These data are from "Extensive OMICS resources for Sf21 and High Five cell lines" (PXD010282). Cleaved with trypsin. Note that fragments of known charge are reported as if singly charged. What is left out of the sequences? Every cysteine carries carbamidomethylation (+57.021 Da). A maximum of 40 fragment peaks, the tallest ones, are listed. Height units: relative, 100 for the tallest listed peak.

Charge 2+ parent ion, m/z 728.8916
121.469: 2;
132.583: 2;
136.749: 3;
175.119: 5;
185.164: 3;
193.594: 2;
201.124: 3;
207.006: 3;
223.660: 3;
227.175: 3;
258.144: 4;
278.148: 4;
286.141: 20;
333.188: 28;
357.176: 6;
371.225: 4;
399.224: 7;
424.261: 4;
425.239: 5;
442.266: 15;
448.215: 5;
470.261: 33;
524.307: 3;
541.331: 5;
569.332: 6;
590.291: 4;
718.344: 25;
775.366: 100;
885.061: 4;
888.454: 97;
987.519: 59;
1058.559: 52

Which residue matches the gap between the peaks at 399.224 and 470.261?
The difference is 71.037, which corresponds to alanine (A), residue mass 71.037.

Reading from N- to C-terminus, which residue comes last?
R, that is, arginine.

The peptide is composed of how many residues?
Peptide length = 16 residues.

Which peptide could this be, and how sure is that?
1. N[+0.9840]GLLAVLGGAAADGTR	near certain

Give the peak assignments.
175.119 = y1+, 227.175 = int. LL, 258.144 = a3+, 286.141 = b3+, 333.188 = y3+, 399.224 = b4+, 442.266 = a5+, 448.215 = y4+, 470.261 = b5+, 541.331 = a6+, 569.332 = b6+, 590.291 = y6+, 718.344 = y8+, 775.366 = y9+, 888.454 = y10+, 987.519 = y11+, 1058.559 = y12+

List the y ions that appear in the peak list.
y1, y3, y4, y6, y8, y9, y10, y11 and y12.

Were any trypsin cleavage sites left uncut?
The peptide contains none.

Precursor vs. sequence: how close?
Expected m/z 728.8914; deviation +0.3 ppm.